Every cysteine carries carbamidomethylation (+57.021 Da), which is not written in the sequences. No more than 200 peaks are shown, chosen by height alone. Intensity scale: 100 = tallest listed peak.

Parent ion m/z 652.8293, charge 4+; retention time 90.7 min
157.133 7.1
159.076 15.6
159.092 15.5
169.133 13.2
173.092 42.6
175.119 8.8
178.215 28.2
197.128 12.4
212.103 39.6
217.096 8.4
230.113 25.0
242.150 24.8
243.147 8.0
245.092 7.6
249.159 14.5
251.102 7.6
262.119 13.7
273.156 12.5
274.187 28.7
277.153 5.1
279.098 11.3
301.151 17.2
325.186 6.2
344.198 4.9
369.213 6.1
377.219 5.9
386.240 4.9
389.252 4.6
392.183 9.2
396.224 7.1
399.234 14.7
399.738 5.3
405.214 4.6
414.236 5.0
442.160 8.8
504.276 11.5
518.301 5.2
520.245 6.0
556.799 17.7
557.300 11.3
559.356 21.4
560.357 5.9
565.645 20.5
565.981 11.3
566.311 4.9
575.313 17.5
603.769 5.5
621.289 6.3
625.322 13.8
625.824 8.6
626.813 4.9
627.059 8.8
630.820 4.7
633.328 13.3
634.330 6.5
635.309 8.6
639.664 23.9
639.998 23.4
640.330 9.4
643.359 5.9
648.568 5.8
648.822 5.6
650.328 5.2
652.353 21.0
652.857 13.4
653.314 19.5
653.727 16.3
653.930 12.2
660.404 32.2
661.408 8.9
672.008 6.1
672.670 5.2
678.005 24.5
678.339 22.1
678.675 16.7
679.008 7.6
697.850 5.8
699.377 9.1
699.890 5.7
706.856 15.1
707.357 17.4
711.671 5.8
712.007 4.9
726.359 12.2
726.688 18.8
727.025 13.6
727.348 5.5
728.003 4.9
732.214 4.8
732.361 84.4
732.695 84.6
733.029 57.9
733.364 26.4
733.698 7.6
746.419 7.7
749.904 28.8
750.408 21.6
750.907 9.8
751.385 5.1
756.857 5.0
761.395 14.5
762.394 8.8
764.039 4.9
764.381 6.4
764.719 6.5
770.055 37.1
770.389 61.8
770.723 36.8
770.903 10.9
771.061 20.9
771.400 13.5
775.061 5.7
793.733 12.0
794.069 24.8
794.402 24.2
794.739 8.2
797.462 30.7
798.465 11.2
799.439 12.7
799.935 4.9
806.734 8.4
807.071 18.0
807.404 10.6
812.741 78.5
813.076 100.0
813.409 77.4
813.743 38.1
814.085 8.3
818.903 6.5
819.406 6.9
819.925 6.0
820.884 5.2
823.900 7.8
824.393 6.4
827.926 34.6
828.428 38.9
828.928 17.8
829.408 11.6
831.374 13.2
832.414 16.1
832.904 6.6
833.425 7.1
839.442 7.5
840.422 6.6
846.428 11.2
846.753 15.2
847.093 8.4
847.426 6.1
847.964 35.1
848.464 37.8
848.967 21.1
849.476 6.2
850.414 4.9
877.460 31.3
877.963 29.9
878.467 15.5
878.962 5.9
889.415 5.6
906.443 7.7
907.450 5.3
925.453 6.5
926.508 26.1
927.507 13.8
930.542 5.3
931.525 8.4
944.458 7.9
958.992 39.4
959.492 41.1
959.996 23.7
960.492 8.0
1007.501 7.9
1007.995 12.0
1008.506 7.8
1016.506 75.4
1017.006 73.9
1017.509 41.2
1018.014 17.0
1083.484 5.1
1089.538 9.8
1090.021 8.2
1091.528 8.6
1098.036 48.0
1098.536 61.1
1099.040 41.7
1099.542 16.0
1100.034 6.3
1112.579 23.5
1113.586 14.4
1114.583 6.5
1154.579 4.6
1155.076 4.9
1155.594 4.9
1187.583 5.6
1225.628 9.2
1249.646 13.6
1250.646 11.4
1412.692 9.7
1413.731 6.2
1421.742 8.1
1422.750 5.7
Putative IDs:
1. ATGALYDYVNKYHWEHTGLTLR, 99%
Mods: none | Elemental formula: C120H174N32O34 | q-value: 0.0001 | Precursor neutral mass: 2607.288 Da
Interpreted peaks: 813.076 [y20^3+i], 732.695 [y17^3+i], 732.361 [y17^3], 812.741 [y20^3], 813.409 [y20^3+2i], 1016.506 [y16^2], 1017.006 [y16^2+i], 770.389 [y18^3+i], 1098.536 [y17^2+i], 733.029 [y17^3+2i], 1098.036 [y17^2], 173.092 [b2], 1099.040 [y17^2+2i], 1017.509 [y16^2+2i], 959.492 [y15^2+i], 212.103 [b3-H2O], 958.992 [y15^2], 828.428 [y13^2+i], 813.743 [y20^3+3i], 770.055 [y18^3], 770.723 [y18^3+2i], 827.926 [y13^2], 660.404 [y6], 877.460 [y14^2], 797.462 [y7], 877.963 [y14^2+i], 733.364 [y17^3+3i], 926.508 [y8], 230.113 [b3], 794.069 [y19^3+i], 242.150 [internal GAL], 678.005 [y16^3], 794.402 [y19^3+2i], 639.664 [y15^3], 959.996 [y15^2+2i], 1112.579 [y9], 639.998 [y15^3+i], 678.339 [y16^3+i], 559.356 [y5], 771.061 [y18^3+3i], 828.928 [y13^2+2i], 556.799 [y9^2], 707.357 [y11^2+i], 301.151 [b4], 1018.014 [y16^2+3i], 678.675 [y16^3+2i], 1099.542 [y17^2+3i], 159.076 [internal TG], 878.467 [y14^2+2i], 159.092 [imm. W], 706.856 [y11^2], 399.234 [y7^2], 249.159 [internal LY-CO], 1113.586 [y9+i], 625.322 [y10^2], 927.507 [y8+i], 1249.646 [y10], 771.400 [y12^2+i], 273.156 [a4], 1007.995 [y16-NH3^2], 793.733 [y19^3], 1250.646 [y10+i], 557.300 [y9^2+i], 279.098 [internal YD], 846.428 [y21^3], 798.465 [y7+i], 770.903 [y12^2], 640.330 [y15^3+2i], 392.183 [internal LYD], 661.408 [y6+i], 175.119 [y1], 442.160 [internal YDY], 625.824 [y10^2+i], 794.739 [y19^3+3i], 243.147 [internal NK], 960.492 [y15^2+3i], 1007.501 [y16-H2O^2], 1008.506 [y16-NH3^2+i], 251.102 [internal YD-CO], 679.008 [y16^3+3i], 396.224 [b5-H2O], 832.904 [b14-H2O^2], 1114.583 [y9+2i], 878.962 [y14^2+3i], 560.357 [y5+i], 648.568 [precursor-NH3^4], 697.850 [y11-H2O^2], 648.822 [precursor-NH3^4+i], 399.738 [y7^2+i], 277.153 [internal LY], 414.236 [b5], 1155.076 [y18^2+i], 386.240 [a5], 1154.579 [y18^2], 405.214 [internal GALY], 389.252 [y3]

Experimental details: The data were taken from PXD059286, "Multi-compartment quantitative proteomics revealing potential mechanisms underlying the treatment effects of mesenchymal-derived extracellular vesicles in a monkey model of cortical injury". Sample origin: Macaca mulatta. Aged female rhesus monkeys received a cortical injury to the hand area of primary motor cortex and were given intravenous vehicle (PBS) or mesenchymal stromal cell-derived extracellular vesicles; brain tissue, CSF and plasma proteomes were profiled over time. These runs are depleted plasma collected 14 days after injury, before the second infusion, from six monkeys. Conditions of this sample: material: depleted plasma; health: cortical injury of primary motor cortex; time: 14 days after injury (before second infusion). The peptides come from proteins digested with trypsin. Fragment spectra were generated by HCD and measured on Orbitrap Fusion Lumos.